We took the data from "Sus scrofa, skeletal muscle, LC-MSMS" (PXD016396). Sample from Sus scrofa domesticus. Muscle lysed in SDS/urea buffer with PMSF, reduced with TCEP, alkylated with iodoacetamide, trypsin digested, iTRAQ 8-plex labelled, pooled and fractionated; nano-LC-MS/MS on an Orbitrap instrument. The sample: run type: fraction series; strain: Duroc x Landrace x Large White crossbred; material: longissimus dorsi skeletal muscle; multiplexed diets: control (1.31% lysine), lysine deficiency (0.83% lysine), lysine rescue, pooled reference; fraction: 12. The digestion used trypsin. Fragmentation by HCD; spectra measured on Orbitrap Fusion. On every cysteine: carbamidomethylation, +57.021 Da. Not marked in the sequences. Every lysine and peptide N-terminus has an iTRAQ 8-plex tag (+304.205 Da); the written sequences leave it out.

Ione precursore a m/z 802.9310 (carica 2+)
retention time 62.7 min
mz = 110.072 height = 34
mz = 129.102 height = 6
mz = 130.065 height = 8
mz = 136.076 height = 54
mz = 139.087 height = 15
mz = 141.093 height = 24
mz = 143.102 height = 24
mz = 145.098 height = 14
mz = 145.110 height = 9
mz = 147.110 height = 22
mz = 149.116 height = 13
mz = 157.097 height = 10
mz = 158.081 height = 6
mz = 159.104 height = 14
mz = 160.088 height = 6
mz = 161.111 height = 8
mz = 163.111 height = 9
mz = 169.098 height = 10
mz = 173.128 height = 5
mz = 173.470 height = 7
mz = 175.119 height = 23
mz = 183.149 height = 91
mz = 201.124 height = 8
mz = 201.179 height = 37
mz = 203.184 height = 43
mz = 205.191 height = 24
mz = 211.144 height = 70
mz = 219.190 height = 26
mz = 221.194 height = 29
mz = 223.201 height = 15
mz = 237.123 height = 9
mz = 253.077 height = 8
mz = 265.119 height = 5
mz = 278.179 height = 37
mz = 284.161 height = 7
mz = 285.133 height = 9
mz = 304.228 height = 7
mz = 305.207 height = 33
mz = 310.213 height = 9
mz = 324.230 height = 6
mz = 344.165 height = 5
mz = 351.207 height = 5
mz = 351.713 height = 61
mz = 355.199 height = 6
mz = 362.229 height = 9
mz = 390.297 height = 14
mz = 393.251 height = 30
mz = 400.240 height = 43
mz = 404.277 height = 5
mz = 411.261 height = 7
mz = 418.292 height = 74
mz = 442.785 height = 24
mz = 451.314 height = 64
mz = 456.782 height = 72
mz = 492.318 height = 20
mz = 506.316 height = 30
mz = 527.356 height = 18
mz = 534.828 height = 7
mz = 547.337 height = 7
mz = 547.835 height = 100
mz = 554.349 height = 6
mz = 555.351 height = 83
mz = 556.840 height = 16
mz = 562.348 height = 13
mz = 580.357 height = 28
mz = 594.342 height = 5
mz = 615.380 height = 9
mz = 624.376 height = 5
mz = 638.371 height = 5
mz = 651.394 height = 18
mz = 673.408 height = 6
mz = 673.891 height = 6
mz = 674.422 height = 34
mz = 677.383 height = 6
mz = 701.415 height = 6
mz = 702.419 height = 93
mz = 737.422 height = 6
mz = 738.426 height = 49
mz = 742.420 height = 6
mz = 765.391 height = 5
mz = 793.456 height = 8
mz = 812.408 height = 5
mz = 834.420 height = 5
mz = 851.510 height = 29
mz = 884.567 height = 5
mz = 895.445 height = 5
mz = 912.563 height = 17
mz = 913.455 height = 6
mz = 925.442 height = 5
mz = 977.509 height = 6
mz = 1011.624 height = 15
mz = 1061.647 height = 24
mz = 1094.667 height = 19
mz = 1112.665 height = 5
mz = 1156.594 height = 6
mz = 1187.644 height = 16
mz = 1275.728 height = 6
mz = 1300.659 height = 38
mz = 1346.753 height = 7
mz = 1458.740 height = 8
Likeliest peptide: GSSFQ[+0.9840]TVSALFR (0.55); other (0.45)
Measured neutral mass: 1603.847 Da
Peaks accounted for:
ion	m/z
y1	175.119
b1	362.229
y4	506.316
y7	793.456
b5	812.408
b6-H2O	895.445
b6	913.455
y10	1156.594